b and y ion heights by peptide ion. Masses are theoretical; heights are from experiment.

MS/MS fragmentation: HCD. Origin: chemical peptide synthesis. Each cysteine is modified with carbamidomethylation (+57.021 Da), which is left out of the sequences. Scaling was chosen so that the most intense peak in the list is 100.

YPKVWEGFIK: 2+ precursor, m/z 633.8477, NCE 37
147.113 69 y1
260.197 40 y2
261.123 45 b2
389.218 12 b3
402.208 1 b6++
407.265 12 y3
430.719 1 b7++
464.287 54 y4
488.287 22 b4
503.790 27 y8++
552.316 38 y9++
593.329 37 y5
674.366 4 b5
779.409 97 y6
803.409 6 b6
860.430 23 b7
878.477 100 y7
1006.572 48 y8
1103.625 13 y9
1120.583 3 b9

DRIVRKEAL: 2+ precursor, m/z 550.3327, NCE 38
132.102 14 y1
203.139 12 y2
272.135 17 b2
320.698 5 b5++
384.746 9 b6++
414.769 4 y7++
449.267 23 b7++
460.277 7 y4
492.819 100 y8++
616.378 5 y5
640.389 12 b5
715.446 22 y6
828.530 29 y7

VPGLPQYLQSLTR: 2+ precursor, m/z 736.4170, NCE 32
175.119 3 y1
197.128 6 b2
254.150 23 b3
276.167 1 y2
367.234 14 b4
389.251 1 y3
464.287 1 b5
476.283 5 y4
504.777 1 y8++
553.304 36 y9++
592.345 1 b6
604.341 6 y5
609.846 3 y10++
686.883 25 y12++
717.425 7 y6
755.409 1 b7
880.489 15 y7
1008.547 7 y8
1105.600 100 y9
1218.684 2 y10
1275.706 12 y11
1372.758 2 y12

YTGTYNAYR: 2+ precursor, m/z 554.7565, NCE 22
175.119 3 y1
265.118 54 b2
322.140 2 b3
338.182 5 y2
343.666 1 y5++
394.190 1 y6++
409.219 5 y3
422.701 4 y7++
423.187 7 b4
473.225 13 y8++
523.262 14 y4
586.251 1 b5
686.326 22 y5
700.294 1 b6
771.331 1 b7
787.373 9 y6
844.395 100 y7
934.394 1 b8
945.442 16 y8

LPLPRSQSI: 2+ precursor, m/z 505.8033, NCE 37
132.102 5 y1
211.144 22 b2
219.134 4 y2
324.228 1 b3
344.193 1 y6++
434.225 1 y4
440.256 1 b8++
449.261 5 y8++
590.326 1 y5
687.378 100 y6
792.473 2 b7
800.462 29 y7
879.505 2 b8
897.515 31 y8

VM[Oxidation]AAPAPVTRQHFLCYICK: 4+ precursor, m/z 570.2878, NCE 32
147.113 19 y1
247.111 27 b2
307.143 37 y2
318.148 30 b3
389.185 12 b4
420.228 9 y3
486.238 3 b5
574.625 58 y13+++
583.291 11 y4
598.304 11 y14+++
630.655 36 y15+++
638.335 8 b12++
654.328 13 b7
654.334 13 y16+++
743.321 22 y5
753.396 3 b8
763.374 15 y11++
812.908 15 y12++
854.444 4 b9
856.406 14 y6
861.434 100 y13++
896.953 18 y14++
945.479 34 y15++
980.998 4 y16++
1003.474 7 y7

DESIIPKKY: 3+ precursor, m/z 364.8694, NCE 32
182.081 7 y1
245.077 17 b2
268.166 32 y4++
310.176 77 y2
324.708 14 y5++
332.109 10 b3
381.250 1 y6++
424.766 3 y7++
438.271 22 y3
535.324 100 y4
648.408 25 y5

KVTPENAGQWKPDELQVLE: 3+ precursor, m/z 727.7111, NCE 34
148.060 100 y1
228.171 13 b2
261.145 94 y2
329.218 41 b3
335.182 4 b6++
360.213 5 y3
370.701 6 b7++
399.211 5 b8++
463.241 2 b9++
555.314 8 b5
669.357 13 b6
726.367 9 b13++
740.394 12 b7
790.889 46 b14++
797.415 9 b8
847.431 26 b15++
911.460 36 b16++
925.474 16 b9
960.994 10 b17++
1111.553 15 b10
1239.648 11 b11

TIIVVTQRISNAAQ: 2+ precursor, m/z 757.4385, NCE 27
147.076 100 y1
215.139 41 b2
218.114 47 y2
289.151 5 y3
328.223 34 b3
403.194 3 y4
427.292 21 b4
456.287 1 b8++
490.226 4 y5
512.829 1 b9++
526.360 4 b5
556.345 2 b10++
603.310 3 y6
613.367 3 b11++
627.408 2 b6
648.885 11 b12++
759.411 9 y7
887.469 8 y8
911.567 9 b8
988.517 30 y9
1024.651 14 b9
1087.585 33 y10
1111.683 11 b10
1186.654 24 y11
1225.726 9 b11
1296.763 13 b12
1299.738 13 y12
1367.801 34 b13

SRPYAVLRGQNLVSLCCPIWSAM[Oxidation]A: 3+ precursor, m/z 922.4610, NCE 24
237.090 98 y2
308.127 37 y3
395.159 34 y4
581.239 76 y5
727.915 82 b13++
771.431 14 b14++
791.376 32 y7
827.973 37 b15++
907.988 26 b16++
988.004 71 b17++
1093.072 100 b19++
1186.112 36 b20++
1229.628 16 b21++
1265.146 23 b22++

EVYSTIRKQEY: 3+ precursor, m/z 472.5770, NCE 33
182.081 31 y1
229.118 3 b2
311.124 2 y2
362.193 1 y5++
418.735 6 y6++
439.182 1 y3
469.259 25 y7++
489.274 1 b8++
512.775 100 y8++
567.277 2 y4
594.306 61 y9++
643.841 2 y10++
723.378 9 y5
836.462 7 y6
937.510 12 y7
1024.542 13 y8

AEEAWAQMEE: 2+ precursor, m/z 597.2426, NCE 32
148.060 83 y1
201.087 100 b2
277.103 28 y2
330.130 71 b3
401.167 51 b4
408.144 56 y3
536.202 17 y4
587.246 41 b5
607.239 15 y5
658.283 32 b6
786.342 22 b7
793.319 4 y6
917.382 9 b8
993.398 3 y8
1046.425 4 b9

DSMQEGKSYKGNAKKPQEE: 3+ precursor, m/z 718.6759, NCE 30
148.060 8 y1
203.066 26 b2
277.103 6 y2
334.107 10 b3
405.162 3 y3
462.165 17 b4
472.246 7 y8++
500.757 29 y9++
502.214 62 y4
564.804 19 y10++
591.208 16 b5
606.272 5 b11++
630.309 28 y5
646.336 12 y11++
663.293 9 b12++
689.852 37 y12++
698.812 4 b13++
753.899 13 y13++
758.404 20 y6
762.859 16 b14++
776.324 4 b7
782.410 100 y14++
826.907 31 b15++
829.441 23 y7
846.931 99 y15++
863.356 7 b8
875.433 3 b16++
910.961 61 y16++
939.462 16 b17++
943.484 6 y8
976.481 25 y17++
1000.506 26 y9
1003.984 5 b18++
1026.420 11 b9
1128.601 5 y10
1154.515 6 b10

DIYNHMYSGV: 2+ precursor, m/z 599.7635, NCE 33
118.086 90 y1
175.108 100 y2
229.118 48 b2
262.140 41 y3
643.283 75 b5
774.324 75 b6
937.387 46 b7
970.409 52 y8
1024.419 17 b8
1081.441 23 b9